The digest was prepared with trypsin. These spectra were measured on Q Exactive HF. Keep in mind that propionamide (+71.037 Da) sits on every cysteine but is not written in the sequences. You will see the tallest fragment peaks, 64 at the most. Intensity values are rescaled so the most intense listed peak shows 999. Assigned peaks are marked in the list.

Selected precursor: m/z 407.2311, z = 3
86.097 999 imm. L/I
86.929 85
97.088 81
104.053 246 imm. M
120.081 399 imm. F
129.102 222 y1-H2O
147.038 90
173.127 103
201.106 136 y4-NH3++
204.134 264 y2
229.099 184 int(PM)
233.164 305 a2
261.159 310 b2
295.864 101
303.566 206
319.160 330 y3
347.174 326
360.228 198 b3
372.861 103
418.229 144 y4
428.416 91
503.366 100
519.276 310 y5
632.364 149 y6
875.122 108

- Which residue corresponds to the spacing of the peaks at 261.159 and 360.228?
  Peak-to-peak difference 99.069; matches valine (V), residue mass 99.068.

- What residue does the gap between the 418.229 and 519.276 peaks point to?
  For a gap of 101.047, the match is threonine (T), with residue mass 101.048.

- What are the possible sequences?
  {"FIVPMLTVDGK": 0.99}

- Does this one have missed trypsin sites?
  No, none.

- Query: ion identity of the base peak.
  m/z 86.097 is due to imm. L/I, that is, the immonium ion of leucine or isoleucine.

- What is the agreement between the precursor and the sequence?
  m/z calculated: 407.2300. Resulting error: +2.7 ppm.